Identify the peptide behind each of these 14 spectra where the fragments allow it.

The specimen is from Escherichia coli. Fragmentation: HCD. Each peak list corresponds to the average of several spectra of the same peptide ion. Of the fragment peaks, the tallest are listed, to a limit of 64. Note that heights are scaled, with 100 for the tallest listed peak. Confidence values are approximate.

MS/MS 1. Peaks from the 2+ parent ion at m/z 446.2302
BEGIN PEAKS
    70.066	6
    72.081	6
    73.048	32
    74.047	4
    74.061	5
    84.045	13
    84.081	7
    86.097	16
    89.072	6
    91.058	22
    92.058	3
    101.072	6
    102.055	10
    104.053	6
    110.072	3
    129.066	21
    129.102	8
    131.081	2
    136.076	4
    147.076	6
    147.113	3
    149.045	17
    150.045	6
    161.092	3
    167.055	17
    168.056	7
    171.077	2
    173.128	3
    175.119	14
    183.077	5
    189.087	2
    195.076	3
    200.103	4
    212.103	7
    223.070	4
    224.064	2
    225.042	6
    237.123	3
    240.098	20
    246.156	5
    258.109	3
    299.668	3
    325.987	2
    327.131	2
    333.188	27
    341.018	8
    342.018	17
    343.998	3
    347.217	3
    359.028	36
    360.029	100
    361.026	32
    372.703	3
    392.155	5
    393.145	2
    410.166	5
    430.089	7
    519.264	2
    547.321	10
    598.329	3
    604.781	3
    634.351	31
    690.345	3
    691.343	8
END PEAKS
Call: EQSTLSAR (prob. 99%)
PTMs: none; Elemental formula: C35H62N12O15; Matched intensity: 26%; From protein: Bifunctional aspartokinase/homoserine dehydrogenase 2 (metL, P00562)
Ions assigned:
mz,ion
74.06,T immonium
84.05,E-H2O immonium
86.10,L/I immonium
101.07,Q immonium
102.06,a1+
175.12,y1+
240.10,b2-H2O+
246.16,y2+
258.11,b2+
327.13,b3-H2O+
333.19,y3+
372.70,y7-H2O++
547.32,y5+
634.35,y6+

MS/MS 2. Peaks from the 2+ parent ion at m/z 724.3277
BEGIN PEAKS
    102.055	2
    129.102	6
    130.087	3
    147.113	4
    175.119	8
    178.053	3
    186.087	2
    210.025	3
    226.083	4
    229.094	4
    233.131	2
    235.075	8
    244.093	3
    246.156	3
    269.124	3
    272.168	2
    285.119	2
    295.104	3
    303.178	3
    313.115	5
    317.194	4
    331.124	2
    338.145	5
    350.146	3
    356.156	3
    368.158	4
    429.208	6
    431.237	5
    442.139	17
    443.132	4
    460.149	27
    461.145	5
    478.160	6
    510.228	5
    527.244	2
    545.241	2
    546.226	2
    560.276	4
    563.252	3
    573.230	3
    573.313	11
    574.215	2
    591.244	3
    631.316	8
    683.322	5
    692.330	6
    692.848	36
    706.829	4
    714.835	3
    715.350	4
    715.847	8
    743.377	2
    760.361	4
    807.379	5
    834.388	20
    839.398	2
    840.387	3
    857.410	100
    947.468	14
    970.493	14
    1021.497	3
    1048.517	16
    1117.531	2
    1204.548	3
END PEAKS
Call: ENSM(ox)LPEAEQQR (prob. 99%)
PTMs: oxidation on M4; Elemental formula: C57H94N18O24S; Matched intensity: 52%; From protein: tRNA (guanosine(18)-2'-O)-methyltransferase (trmH, P0AGJ2)
Ions assigned:
mz,ion
102.06,a1+
175.12,y1+
226.08,b2-H2O+
235.08,internal SM(ox)
244.09,b2+
303.18,y2+
313.12,b3-H2O+
331.12,b3+
429.21,y7++
431.24,y3+
460.15,b4-H2O+
461.15,b4-H2O+ iso1
478.16,b4+
527.24,b5-CH4SO+
560.28,y4+
563.25,a5+
573.23,b5-H2O+
574.22,b5-NH3+
591.24,b5+
631.32,y5+
692.33,prec-CH4SO++
760.36,y6+
839.40,y7-H2O+
840.39,y7-NH3+
857.41,y7+
970.49,y8+
1117.53,y9+

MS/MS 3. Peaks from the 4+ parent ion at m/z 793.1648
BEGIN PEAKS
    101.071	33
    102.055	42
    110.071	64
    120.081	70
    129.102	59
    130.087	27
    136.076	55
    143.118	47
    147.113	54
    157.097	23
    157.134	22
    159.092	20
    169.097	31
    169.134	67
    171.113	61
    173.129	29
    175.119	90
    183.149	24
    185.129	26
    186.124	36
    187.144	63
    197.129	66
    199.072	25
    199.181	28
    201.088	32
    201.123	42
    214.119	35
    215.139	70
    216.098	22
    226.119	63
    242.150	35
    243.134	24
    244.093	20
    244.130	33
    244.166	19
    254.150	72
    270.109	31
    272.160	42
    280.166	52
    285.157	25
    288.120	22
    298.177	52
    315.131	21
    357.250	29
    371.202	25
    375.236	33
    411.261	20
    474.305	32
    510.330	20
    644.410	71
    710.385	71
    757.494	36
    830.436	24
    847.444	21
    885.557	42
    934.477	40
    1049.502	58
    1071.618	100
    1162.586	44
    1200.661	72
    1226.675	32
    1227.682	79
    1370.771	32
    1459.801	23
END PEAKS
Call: ESAEPVTIVSTGPQTNVALLLN(deam)SHPELHSK (prob. 90%)
PTMs: deamidation on N22; Elemental formula: C138H225N37O48; Matched intensity: 30%; From protein: Pyrimidine-specific ribonucleoside hydrolase RihA (rihA, P41409)
Ions assigned:
mz,ion
101.07,Q immonium
102.06,a1+
110.07,H immonium
129.10,y1-H2O+
130.09,y1-NH3+
147.11,y1+
199.07,b2-H2O+
270.11,b3-H2O+
280.17,internal PVT-H2O
285.16,internal NVA
288.12,b3+
298.18,internal PVT
371.20,y3+
411.26,internal PVTI
510.33,internal PVTIV
710.39,y6+
847.44,y7+
934.48,y8+
1049.50,y9+
1162.59,y10+
1459.80,y13+

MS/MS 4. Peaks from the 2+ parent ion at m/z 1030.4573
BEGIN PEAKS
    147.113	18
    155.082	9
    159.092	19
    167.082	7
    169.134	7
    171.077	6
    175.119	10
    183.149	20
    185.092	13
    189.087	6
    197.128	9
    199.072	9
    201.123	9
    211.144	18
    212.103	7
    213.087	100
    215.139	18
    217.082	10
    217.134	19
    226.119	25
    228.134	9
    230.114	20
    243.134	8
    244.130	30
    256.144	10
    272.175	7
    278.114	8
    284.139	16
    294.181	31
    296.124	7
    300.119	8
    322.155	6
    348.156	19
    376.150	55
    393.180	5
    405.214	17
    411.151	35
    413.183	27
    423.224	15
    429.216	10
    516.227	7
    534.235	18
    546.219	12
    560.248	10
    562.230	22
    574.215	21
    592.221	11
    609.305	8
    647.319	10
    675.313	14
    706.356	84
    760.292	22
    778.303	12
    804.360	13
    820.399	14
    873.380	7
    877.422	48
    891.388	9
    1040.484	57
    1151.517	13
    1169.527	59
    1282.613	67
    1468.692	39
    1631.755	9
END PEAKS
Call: ESPDYWLEYGNPWEFK (prob. 99%)
PTMs: none; Elemental formula: C99H126N20O29; Matched intensity: 78%; From protein: Glycogen phosphorylase (glgP, P0AC86)
Ions assigned:
mz,ion
147.11,y1+
159.09,W immonium
167.08,internal SP-H2O
185.09,internal SP
189.09,a2+
199.07,b2-H2O+
212.10,internal NP
213.09,internal PD
215.14,internal LE-CO
217.08,b2+
243.13,internal LE
256.14,internal PW-CO
284.14,internal PW
294.18,y2+
296.12,b3-H2O+
300.12,internal SPD
376.15,internal PDY
405.21,y3-H2O+
411.15,b4-H2O+
413.18,internal PWE
423.22,y3+
429.22,internal WLE
560.25,internal PWEF
562.23,internal PDYW
574.22,b5-H2O+
592.22,b5+
609.31,y4+
675.31,internal PDYWL
706.36,y5+
760.29,b6-H2O+
778.30,b6+
804.36,internal PDYWLE
820.40,y6+
873.38,b7-H2O+
877.42,y7+
891.39,b7+
1040.48,y8+
1151.52,y9-H2O+
1169.53,y9+
1282.61,y10+
1468.69,y11+
1631.76,y12+

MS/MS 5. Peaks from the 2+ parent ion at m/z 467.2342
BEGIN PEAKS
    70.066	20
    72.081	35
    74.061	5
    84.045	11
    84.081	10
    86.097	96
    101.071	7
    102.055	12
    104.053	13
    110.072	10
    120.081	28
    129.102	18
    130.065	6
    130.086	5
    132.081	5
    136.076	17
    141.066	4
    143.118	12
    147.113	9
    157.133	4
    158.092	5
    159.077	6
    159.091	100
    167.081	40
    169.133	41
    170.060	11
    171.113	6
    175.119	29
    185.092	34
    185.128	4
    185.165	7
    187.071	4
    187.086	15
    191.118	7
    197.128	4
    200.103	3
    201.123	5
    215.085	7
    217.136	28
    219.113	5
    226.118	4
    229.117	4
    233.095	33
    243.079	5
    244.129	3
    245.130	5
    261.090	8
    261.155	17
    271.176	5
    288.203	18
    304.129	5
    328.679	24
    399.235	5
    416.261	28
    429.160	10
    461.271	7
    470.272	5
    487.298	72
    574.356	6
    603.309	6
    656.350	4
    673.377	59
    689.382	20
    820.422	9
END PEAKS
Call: EMWAQLR (prob. 99%)
PTMs: none; Elemental formula: C41H64N12O11S; Matched intensity: 52%; From protein: Ribonucleoside-diphosphate reductase 2 subunit alpha (nrdE, P39452)
Ions assigned:
mz,ion
84.05,E-H2O immonium
86.10,L/I immonium
101.07,Q immonium
102.06,a1+
104.05,M immonium
158.09,y1-NH3+
159.09,W immonium
175.12,y1+
200.10,internal AQ
233.10,a2+
243.08,b2-H2O+
261.09,b2+
271.18,y2-NH3+
288.20,y2+
328.68,y5-NH3++
399.24,y3-NH3+
416.26,y3+
429.16,b3-H2O+
470.27,y4-NH3+
487.30,y4+
656.35,y5-NH3+
673.38,y5+

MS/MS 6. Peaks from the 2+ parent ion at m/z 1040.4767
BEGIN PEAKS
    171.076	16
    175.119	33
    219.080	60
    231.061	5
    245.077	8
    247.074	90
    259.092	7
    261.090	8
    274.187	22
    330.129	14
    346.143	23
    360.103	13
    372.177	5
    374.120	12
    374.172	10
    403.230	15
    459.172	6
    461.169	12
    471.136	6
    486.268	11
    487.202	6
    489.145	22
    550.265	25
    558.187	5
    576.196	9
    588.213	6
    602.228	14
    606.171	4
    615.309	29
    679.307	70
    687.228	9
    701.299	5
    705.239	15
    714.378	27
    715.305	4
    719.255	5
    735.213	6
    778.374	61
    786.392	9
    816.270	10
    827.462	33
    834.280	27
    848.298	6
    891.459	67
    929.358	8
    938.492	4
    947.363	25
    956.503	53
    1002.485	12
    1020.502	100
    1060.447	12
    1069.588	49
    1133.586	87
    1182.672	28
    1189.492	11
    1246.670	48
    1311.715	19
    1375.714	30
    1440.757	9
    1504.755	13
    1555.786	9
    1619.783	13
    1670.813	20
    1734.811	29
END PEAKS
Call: DMVDDEELLELVEM(ox)EVR (prob. 99%)
PTMs: oxidation on M14; Elemental formula: C86H142N20O35S2; Matched intensity: 93%
Ions assigned:
mz,ion
175.12,y1+
219.08,a2+
231.06,internal DD
245.08,internal DE
247.07,b2+
259.09,internal EE
274.19,y2+
330.13,internal VDD
346.14,b3+
360.10,internal DDE
372.18,internal EEL
374.12,internal DEE
403.23,y3+
459.17,internal VDDE
461.17,b4+
486.27,y4-CH4SO+
487.20,internal DEEL
489.15,internal DDEE
550.27,y4+
558.19,b5-H2O+
576.20,b5+
615.31,y5-CH4SO+
679.31,y5+
687.23,b6-H2O+
705.24,b6+
714.38,y6-CH4SO+
778.37,y6+
816.27,b7-H2O+
827.46,y7-CH4SO+
834.28,b7+
891.46,y7+
929.36,b8-H2O+
947.36,b8+
956.50,y8-CH4SO+
1002.49,y8-H2O+
1020.50,y8+
1060.45,b9+
1069.59,y9-CH4SO+
1133.59,y9+
1182.67,y10-CH4SO+
1189.49,b10+
1246.67,y10+
1311.72,y11-CH4SO+
1375.71,y11+
1440.76,y12-CH4SO+
1504.76,y12+
1555.79,y13-CH4SO+
1619.78,y13+
1670.81,y14-CH4SO+
1734.81,y14+

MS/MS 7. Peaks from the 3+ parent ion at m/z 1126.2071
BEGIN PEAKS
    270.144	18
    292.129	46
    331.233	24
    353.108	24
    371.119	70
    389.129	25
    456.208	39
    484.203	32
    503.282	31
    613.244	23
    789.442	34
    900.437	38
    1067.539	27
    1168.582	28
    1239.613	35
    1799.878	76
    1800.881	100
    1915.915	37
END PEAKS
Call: EGSDIEAGVSLYQIDPATYQATYDSAKGDLAK (prob. 90%)
PTMs: none; Elemental formula: C147H226N36O55; Matched intensity: 86%; From protein: Multidrug efflux pump subunit AcrA (acrA, P0AE06)
Ions assigned:
mz,ion
270.14,internal PAT
292.13,internal YQ
331.23,y3+
371.12,b4-H2O+
389.13,b4+
484.20,b5-H2O+
503.28,y5+
613.24,b6-H2O+
789.44,y8+
900.44,y17++
1067.54,y10+
1168.58,y11+
1239.61,y12+
1799.88,y17+
1800.88,y17+ iso1

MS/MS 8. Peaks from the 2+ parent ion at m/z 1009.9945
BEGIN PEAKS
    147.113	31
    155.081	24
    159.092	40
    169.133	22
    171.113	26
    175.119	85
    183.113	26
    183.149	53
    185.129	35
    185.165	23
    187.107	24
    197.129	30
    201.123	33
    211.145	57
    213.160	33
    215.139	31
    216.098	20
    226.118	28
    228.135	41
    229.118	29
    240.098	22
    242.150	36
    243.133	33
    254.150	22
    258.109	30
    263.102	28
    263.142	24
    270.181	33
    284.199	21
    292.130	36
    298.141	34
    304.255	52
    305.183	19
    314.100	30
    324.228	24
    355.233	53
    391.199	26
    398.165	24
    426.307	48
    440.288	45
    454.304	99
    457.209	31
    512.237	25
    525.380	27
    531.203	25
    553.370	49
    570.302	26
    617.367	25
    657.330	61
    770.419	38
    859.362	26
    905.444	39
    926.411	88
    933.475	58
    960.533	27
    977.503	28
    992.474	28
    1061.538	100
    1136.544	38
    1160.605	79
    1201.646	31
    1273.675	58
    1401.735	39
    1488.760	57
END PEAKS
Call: DSEQASQLVQYLSTFFR (prob. 99%)
PTMs: none; Elemental formula: C90H135N23O30; Matched intensity: 29%; From protein: Sensor histidine kinase BtsS (btsS, P0AD14)
Ions assigned:
mz,ion
175.12,y1+
314.10,b3-H2O+
391.20,internal VQY
531.20,b5+
570.30,y4+
657.33,y5+
770.42,y6+
859.36,b8+
933.48,y7+
1061.54,y8+
1160.61,y9+
1273.68,y10+
1401.74,y11+
1488.76,y12+

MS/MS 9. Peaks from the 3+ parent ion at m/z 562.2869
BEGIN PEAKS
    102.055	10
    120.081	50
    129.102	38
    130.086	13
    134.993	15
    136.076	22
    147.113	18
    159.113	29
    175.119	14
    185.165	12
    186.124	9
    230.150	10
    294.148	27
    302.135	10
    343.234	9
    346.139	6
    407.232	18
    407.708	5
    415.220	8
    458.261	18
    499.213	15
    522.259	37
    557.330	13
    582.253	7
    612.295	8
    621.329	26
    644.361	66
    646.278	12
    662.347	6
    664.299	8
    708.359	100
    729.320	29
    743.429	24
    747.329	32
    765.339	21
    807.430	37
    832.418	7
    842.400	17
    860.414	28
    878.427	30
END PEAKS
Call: ESGKDFTLVSVDLM(ox)K (prob. 99%)
PTMs: oxidation on M14; Elemental formula: C73H121N17O26S; Matched intensity: 80%; From protein: Glutathione S-transferase GstA (gstA, P0A9D2)
Ions assigned:
mz,ion
102.06,a1+
120.08,F immonium
129.10,y1-H2O+
130.09,y1-NH3+
147.11,y1+
186.12,internal GK
230.15,y2-CH4SO+
294.15,y2+
302.14,internal SVD
343.23,y3-CH4SO+
407.23,y3+
415.22,internal SVDL
458.26,y4-CH4SO+
499.21,b5-H2O+
522.26,y4+
557.33,y5-CH4SO+
621.33,y5+
644.36,y6-CH4SO+
646.28,b6-H2O+
664.30,b6+
708.36,y6+
743.43,y7-CH4SO+
747.33,b7-H2O+
765.34,b7+
807.43,y7+
860.41,b8-H2O+
878.43,b8+

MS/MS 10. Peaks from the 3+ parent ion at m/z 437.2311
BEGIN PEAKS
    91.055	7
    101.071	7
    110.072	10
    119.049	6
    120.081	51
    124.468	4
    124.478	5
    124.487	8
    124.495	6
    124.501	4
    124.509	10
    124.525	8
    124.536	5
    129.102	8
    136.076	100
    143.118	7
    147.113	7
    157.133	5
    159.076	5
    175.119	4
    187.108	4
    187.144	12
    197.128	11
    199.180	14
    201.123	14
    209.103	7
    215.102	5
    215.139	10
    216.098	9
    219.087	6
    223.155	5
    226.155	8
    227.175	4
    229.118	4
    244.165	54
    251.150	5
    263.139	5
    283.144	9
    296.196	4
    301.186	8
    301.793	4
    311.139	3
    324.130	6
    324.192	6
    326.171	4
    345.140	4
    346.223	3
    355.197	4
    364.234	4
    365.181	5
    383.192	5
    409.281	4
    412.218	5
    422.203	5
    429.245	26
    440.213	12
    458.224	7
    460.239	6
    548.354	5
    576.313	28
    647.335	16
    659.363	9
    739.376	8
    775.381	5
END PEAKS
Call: ELTGGIYFGQPK (prob. 99%)
PTMs: none; Elemental formula: C61H92N14O18; Matched intensity: 57%; From protein: 3-isopropylmalate dehydrogenase (leuB, P30125)
Ions assigned:
mz,ion
101.07,Q immonium
120.08,F immonium
129.10,y1-H2O+
136.08,Y immonium
147.11,y1+
159.08,internal TG
215.14,a2+
216.10,internal TGG
226.16,y2-H2O+
244.17,y2+
283.14,internal GQP
311.14,internal YF
326.17,b3-H2O+
355.20,y3-NH3+
383.19,b4-H2O+
412.22,y4-NH3+
429.25,y4+
440.21,b5-H2O+
458.22,b5+
576.31,y5+
739.38,y6+

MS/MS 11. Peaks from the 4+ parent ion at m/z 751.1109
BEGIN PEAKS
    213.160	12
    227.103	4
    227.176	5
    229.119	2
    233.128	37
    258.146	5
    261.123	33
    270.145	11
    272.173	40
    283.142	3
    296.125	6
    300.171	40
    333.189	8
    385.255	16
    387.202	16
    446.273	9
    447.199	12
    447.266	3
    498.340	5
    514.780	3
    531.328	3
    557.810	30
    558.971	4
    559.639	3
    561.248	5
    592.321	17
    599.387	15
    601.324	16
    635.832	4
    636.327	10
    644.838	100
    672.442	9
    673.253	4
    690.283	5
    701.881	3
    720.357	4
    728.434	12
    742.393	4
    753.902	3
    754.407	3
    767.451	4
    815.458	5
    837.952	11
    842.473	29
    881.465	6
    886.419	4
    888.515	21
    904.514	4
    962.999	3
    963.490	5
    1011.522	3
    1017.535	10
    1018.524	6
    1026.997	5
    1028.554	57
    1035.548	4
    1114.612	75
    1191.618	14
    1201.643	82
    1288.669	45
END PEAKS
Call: EGIM(ox)DEGESLYSPANIMLMHHVTAALR (prob. 90%)
PTMs: oxidation on M4; Elemental formula: C128H205N35O42S3; Matched intensity: 9%; From protein: Protein translocase subunit SecA (secA, P10408)
Ions assigned:
mz,ion
447.20,b4+
531.33,y5+
558.97,y15+++
673.25,b6-H2O+
753.90,y13++
754.41,y13++ iso1
767.45,y7+
837.95,y15++
881.47,y16++
904.51,y8+
963.00,y17++
963.49,y17++ iso1
1017.54,y9-H2O+
1018.52,y9-NH3+
1035.55,y9+

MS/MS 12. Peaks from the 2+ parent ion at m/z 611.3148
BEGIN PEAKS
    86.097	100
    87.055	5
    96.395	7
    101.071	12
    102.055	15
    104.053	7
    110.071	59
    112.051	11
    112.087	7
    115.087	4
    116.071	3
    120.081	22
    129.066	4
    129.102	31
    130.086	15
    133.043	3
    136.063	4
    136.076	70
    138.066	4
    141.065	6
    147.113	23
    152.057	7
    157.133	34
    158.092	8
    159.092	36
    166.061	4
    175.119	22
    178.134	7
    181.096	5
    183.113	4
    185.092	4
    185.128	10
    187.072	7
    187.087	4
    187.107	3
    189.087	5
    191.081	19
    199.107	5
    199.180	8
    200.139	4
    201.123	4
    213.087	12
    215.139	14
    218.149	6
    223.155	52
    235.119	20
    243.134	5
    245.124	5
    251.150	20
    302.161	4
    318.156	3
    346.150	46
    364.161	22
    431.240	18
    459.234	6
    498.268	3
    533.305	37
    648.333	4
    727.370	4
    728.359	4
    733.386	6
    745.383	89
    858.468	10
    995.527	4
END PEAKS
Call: EPHIPDLSASR (prob. 99%)
PTMs: none; Elemental formula: C52H84N16O18; Matched intensity: 56%; From protein: Phosphogluconate dehydratase (edd, P0ADF6)
Ions assigned:
mz,ion
86.10,L/I immonium
102.06,a1+
110.07,H immonium
112.09,R-NH3 immonium
158.09,y1-NH3+
175.12,y1+
183.11,internal LS-H2O
185.09,internal PD-CO
199.11,a2+
201.12,internal LS
213.09,internal PD
223.16,internal HI-CO
235.12,internal PH
245.12,y2-NH3+
251.15,internal HI
346.15,b3-H2O+
364.16,b3+
459.23,b4-H2O+
498.27,y9++
533.31,y5+
648.33,y6+
727.37,y7-H2O+
728.36,y7-NH3+
745.38,y7+
858.47,y8+
995.53,y9+

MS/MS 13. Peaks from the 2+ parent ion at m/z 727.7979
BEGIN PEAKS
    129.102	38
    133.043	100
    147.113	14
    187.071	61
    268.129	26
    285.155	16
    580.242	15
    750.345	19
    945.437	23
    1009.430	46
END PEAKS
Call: EGVC(cam)GSDGLNM(ox)N(deam)GK (prob. 65%) or EGVC(cam)GSDGLN(deam)M(ox)NGK (prob. 25%)
Same sequence; the site is what is uncertain.
From protein: Succinate dehydrogenase iron-sulfur subunit (sdhB, P07014)
Ions assigned for the leading candidate:
mz,ion
129.10,y1-H2O+
133.04,C(cam) immonium
147.11,y1+
187.07,b2+
268.13,b3-H2O+
285.16,internal GLN
580.24,y5+
750.35,y7+
945.44,y10-CH4SO+
1009.43,y10+

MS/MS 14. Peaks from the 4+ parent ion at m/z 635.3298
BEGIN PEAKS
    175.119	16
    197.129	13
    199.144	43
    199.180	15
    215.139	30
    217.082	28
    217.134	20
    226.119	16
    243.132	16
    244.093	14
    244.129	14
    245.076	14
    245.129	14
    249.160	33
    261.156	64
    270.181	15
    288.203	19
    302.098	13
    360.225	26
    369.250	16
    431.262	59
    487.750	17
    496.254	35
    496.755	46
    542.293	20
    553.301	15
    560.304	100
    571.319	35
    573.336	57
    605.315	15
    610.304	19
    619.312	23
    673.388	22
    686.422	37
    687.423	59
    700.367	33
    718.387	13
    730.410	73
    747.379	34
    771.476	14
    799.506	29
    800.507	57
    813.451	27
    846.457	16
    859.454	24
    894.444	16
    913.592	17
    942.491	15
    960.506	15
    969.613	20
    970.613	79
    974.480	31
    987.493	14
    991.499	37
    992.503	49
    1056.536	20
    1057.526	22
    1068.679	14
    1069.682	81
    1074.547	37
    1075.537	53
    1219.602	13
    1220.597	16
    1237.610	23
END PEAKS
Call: ELAKEFLENYLLTDEGLEAVNK (prob. 99%)
PTMs: none; Elemental formula: C114H180N26O39; Matched intensity: 47%; From protein: Maltose/maltodextrin-binding periplasmic protein (malE, P0AEX9)
Ions assigned:
mz,ion
215.14,a2+
217.08,internal TD
243.13,b2+
244.09,internal EN
244.13,y2-NH3+
245.08,internal DE
261.16,y2+
302.10,internal DEG
360.23,y3+
431.26,y4+
542.29,y5-H2O+
553.30,b5-H2O+
560.30,y5+
610.30,b10-H2O++
619.31,b10++
673.39,y6+
700.37,b6-H2O+
730.41,y7+
813.45,b7-H2O+
859.45,y8+
942.49,b8-H2O+
960.51,b8+
974.48,y9+
1056.54,b9-H2O+
1057.53,b9-NH3+
1074.55,b9+
1075.54,y10+
1219.60,b10-H2O+
1220.60,b10-H2O+ iso1
1237.61,b10+